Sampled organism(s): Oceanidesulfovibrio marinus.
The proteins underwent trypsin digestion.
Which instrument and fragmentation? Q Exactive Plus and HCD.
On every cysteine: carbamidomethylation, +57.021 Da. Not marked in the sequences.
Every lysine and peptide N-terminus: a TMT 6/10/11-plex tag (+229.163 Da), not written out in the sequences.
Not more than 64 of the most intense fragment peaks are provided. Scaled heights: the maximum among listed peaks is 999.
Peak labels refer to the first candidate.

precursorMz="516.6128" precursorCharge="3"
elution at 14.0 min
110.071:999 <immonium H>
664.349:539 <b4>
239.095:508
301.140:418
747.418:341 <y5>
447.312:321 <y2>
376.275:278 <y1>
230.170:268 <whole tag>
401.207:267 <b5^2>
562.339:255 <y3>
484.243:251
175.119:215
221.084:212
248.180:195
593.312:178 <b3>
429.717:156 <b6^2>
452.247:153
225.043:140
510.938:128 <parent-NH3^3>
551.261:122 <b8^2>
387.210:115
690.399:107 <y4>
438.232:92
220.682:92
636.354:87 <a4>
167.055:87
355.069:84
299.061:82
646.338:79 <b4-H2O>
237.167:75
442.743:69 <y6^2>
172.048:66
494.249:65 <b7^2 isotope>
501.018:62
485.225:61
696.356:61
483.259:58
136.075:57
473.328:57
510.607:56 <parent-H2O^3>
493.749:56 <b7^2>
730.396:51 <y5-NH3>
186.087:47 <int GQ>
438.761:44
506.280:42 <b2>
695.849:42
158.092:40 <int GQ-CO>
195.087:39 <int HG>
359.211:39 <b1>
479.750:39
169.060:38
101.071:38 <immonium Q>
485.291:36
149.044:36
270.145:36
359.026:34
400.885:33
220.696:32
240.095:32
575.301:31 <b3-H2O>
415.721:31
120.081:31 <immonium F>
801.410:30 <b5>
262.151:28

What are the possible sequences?
EFSAHGQDAK [0.99]

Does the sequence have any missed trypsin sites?
Zero.

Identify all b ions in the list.
b1, b2, b3, b4, b5, b6, b7 and b8.

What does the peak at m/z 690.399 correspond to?
Ion: y4. m/z: 690.399. Corresponds to the last 4 residues (QDAK), charge 1+.

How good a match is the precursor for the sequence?
The computed m/z is 516.6121; the error is therefore +1.3 ppm.